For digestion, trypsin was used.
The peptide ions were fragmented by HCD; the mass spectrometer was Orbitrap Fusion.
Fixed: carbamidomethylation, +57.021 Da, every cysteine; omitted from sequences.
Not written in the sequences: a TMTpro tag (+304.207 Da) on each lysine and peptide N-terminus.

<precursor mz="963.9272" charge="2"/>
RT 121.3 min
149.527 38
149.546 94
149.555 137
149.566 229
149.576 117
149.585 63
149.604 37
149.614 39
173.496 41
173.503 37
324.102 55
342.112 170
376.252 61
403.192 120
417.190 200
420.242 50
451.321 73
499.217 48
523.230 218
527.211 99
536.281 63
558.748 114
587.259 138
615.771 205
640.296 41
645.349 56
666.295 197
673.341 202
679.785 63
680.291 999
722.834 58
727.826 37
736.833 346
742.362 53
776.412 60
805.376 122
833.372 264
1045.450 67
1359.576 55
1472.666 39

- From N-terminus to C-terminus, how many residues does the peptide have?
  Number of residues: 14.

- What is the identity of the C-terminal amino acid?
  Tyrosine (Y)

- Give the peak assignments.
  * 342.112 = y2 +CY
* 376.252 = b1 +A
* 536.281 = b2 +C
* 673.341 = b3 +H
* 833.372 = b4 +C
* 1045.450 = b6 +PD
* 558.748 = b7²⁺ +A
* 587.259 = b8²⁺ +G
* 615.771 = b9²⁺ +G
* 1359.576 = b10 +E
* 680.291 = b10²⁺
* 1472.666 = b11 +L
* 736.833 = b11²⁺
* 324.102 = y2-H2O
* 727.826 = b11-H2O²⁺
* 645.349 = a3
* 805.376 = a4
* 527.211 = int PDAGGE

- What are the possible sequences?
  * ACHCPDAGGELICY [very high]

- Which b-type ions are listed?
  b1, b2, b3, b4, b6, b7, b8, b9, b10 and b11.